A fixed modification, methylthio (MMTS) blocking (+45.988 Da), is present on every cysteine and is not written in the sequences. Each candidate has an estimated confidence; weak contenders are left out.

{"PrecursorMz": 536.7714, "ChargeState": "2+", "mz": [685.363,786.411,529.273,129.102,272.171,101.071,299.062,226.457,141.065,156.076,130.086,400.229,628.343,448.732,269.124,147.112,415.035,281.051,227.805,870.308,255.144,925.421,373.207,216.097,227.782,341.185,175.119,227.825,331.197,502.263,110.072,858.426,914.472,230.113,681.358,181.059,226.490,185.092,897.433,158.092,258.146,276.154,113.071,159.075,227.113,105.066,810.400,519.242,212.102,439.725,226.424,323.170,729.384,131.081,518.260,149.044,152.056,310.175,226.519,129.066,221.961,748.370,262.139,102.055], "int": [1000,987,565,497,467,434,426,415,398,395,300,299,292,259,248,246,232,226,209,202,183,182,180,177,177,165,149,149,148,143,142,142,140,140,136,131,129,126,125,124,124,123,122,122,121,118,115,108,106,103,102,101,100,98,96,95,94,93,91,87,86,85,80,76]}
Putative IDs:
1. GTQTGVEQPR: near certain, 99%
Mods: none; Elemental formula: C43H73N15O17; Calculated mass: 1071.5309 Da; Precursor error: -2.5 ppm; Share of listed intensity explained: 47%; Backbone bonds with an ion: 8 of 9; Neutral mass: 1071.528 Da
Peak identities: imm. Q 101.071; imm. E 102.055; a2 131.081; b2-H2O 141.065; y1-NH3 158.092; b2 159.075; y1 175.119; internal TQ-H2O 212.102; internal TQ 230.113; y2-NH3 255.144; internal TGV 258.146; b3-H2O 269.124; y2 272.171; y3 400.229; y8-H2O^2 448.732; y4 529.273; y5 628.343; y6 685.363; y7 786.411; y8-NH3 897.433; y8 914.472

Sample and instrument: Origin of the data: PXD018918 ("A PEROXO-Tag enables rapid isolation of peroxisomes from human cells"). Sample organism: Homo sapiens. Sample conditions: strain: HEK293T; material: whole-cell lysate; extract: none (whole-cell digest); pool: Control-PEROXO and HA-PEROXO cells combined, high pH fractionated. Protease for the digest: trypsin. Spectra were acquired on Q Exactive HF-X.